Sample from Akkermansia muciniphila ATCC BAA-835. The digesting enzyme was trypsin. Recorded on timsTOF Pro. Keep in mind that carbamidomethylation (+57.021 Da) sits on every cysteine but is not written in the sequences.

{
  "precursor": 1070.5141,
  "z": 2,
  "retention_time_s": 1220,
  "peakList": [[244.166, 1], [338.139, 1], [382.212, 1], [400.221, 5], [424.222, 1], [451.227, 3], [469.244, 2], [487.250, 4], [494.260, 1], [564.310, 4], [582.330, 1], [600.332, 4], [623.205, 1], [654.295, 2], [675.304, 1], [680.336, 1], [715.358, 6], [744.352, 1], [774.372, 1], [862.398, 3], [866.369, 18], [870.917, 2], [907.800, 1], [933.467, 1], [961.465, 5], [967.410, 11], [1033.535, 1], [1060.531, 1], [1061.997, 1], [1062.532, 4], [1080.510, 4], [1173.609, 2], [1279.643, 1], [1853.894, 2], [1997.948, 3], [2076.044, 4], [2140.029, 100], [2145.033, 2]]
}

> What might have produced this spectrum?
AAGSLSIDM[Oxidation]VVLTPDCYSPK (prob. 0.99)

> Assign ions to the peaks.
mz,ion
244.166,y2
494.260,y4
654.295,y5
866.369,y7
967.410,y8
1080.510,y9
870.917,y15(2+)
1853.894,y16
1997.948,y18
400.221,b5
487.250,b6
600.332,b7
715.358,b8
862.398,b9
961.465,b10
1060.531,b11
1173.609,b12
382.212,b5-18
469.244,b6-18
582.330,b7-18
933.467,a10
1061.997,parent-17(2+)
2140.029,parent

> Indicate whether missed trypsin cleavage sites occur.
Missed cleavages: none.

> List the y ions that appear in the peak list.
y2, y4, y5, y7, y8, y9, y15, y16 and y18.

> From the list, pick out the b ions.
b5, b6, b7, b8, b9, b10, b11 and b12.